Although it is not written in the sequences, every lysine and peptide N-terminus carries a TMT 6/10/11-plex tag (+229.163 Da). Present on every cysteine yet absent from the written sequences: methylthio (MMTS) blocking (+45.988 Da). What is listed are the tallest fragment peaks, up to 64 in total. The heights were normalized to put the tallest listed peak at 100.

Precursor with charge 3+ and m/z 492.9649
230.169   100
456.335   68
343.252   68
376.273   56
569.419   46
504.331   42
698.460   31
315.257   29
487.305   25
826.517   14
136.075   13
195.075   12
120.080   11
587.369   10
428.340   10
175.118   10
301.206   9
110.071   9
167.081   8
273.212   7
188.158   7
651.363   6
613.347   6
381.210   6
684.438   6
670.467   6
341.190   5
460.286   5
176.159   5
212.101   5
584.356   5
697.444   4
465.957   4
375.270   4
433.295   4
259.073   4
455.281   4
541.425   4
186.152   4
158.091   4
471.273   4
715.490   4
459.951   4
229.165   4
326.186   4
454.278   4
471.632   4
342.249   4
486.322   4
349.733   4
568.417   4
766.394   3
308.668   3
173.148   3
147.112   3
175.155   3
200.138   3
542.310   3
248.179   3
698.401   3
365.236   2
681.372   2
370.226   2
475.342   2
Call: LILEQM[Oxidation]QK (very high, 99%)
Chemical formula: C60[13C]8H119N13[15N]2O18S
Matched intensity: 70%
Order not fixed by the main ion series: none
Assigned peaks: 230.169 is whole tag | 456.335 is b2 | 343.252 is b1 | 376.273 is y1 | 569.419 is b3 | 504.331 is y2 | 698.460 is b4 | 315.257 is a1 | 487.305 is y2-NH3 | 826.517 is b5 | 587.369 is y3-CH4SO | 428.340 is a2 | 651.363 is y3 | 670.467 is a4 | 341.190 is y6+++ | 541.425 is a3 | 326.186 is y3++ | 471.632 is parent-CH4SO+++ | 486.322 is y2-H2O

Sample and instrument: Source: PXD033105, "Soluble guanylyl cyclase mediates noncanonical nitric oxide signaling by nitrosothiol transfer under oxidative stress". The study's record names Mus musculus and Rattus norvegicus. The digestion used trypsin. Data acquired on Q Exactive HF.